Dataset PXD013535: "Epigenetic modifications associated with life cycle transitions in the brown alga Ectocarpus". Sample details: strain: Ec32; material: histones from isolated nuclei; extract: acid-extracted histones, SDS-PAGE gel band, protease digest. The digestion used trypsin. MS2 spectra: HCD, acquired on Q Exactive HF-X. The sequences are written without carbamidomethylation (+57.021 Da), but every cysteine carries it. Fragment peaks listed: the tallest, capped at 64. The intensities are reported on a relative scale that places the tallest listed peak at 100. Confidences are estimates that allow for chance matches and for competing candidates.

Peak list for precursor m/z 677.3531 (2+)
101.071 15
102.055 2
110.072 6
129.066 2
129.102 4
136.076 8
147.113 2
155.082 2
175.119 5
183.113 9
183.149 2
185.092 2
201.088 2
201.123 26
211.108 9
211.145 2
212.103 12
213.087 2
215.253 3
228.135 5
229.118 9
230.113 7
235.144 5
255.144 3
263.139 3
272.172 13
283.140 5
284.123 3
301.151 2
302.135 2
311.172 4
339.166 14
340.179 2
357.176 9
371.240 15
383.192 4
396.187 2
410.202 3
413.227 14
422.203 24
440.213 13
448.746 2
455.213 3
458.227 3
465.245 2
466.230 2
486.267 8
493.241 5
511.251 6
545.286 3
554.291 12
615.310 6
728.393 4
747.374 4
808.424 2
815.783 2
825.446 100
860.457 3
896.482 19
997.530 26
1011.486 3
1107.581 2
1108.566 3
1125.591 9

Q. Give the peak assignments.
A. 175.12 y1, 272.17 y2, 371.24 y3, 486.27 y4, 615.31 y5, 728.39 y6, 825.45 y7, 413.23 y7++, 896.48 y8, 448.75 y8++, 997.53 y9, 1125.59 y10, 229.12 b2, 357.18 b3, 458.23 b4, 255.14 y2-NH3, 808.42 y7-NH3, 1107.58 y10-H2O, 1108.57 y10-NH3, 554.29 y10-H2O++, 211.11 b2-H2O, 339.17 b3-H2O, 440.21 b4-H2O, 511.25 b5-H2O, 102.06 a1, 201.12 a2, 183.15 int(PL-CO), 211.15 int(PL), 212.10 int(QT-H2O), 228.14 int(VQ), 230.11 int(QT), 283.14 int(QTA-H2O), 301.15 int(QTA), 455.21 int(PLED), 101.07 Q immonium

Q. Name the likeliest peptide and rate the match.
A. {"EVQTAPLEDVPR": 0.99}

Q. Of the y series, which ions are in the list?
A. y1, y2, y3, y4, y5, y6, y7, y8, y9 and y10.

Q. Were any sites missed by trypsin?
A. None were missed.

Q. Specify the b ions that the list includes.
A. b2, b3 and b4.